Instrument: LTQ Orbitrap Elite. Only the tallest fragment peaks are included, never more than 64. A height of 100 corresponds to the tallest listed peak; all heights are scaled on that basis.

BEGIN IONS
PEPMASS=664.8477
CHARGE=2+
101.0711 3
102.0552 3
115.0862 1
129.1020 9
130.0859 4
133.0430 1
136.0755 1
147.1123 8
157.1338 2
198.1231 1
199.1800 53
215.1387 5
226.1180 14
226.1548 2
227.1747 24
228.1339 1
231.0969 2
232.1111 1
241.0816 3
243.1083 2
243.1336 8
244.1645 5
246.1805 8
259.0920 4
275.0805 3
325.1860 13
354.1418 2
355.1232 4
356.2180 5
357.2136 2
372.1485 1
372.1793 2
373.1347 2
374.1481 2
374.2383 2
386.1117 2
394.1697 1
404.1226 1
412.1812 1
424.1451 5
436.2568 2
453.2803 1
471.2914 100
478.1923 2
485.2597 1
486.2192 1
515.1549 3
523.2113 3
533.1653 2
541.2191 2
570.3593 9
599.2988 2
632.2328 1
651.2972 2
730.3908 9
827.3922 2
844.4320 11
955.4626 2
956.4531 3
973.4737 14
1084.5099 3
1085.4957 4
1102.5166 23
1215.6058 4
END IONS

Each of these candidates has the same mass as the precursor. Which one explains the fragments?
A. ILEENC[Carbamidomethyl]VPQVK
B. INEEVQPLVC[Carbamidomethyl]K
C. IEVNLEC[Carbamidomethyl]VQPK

Candidate A.

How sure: firm
Ions assigned: 147.1123 is y1 +K; 246.1805 is y2 +V; 374.2383 is y3 +Q; 471.2914 is y4 +P; 570.3593 is y5 +V; 730.3908 is y6 +C[Carbamidomethyl]; 844.4320 is y7 +N; 973.4737 is y8 +E; 1102.5166 is y9 +E; 1215.6058 is y10 +L; 227.1747 is b2 +IL; 356.2180 is b3 +E; 485.2597 is b4 +E; 599.2988 is b5 +N; 129.1020 is y1-18; 130.0859 is y1-17; 357.2136 is y3-17; 453.2803 is y4-18; 956.4531 is y8-17; 1084.5099 is y9-18; 1085.4957 is y9-17; 199.1800 is a2; 198.1231 is internal-PQ-28; 215.1387 is internal-LE-28; 226.1180 is internal-PQ; 228.1339 is internal-QV; 231.0969 is internal-EE-28; 241.0816 is internal-EE-18; 243.1336 is internal-LE; 259.0920 is internal-EE; 275.0805 is internal-NC[Carbamidomethyl]; 325.1860 is internal-VPQ; 355.1232 is internal-EEN-18; 372.1793 is internal-LEE; 373.1347 is internal-EEN; 374.1481 is internal-NC[Carbamidomethyl]V; 386.1117 is internal-ENC[Carbamidomethyl]-18; 404.1226 is internal-ENC[Carbamidomethyl]; 486.2192 is internal-LEEN; 533.1653 is internal-EENC[Carbamidomethyl]; 101.0711 is Q immonium; 102.0552 is E immonium; 133.0430 is C(cam) immonium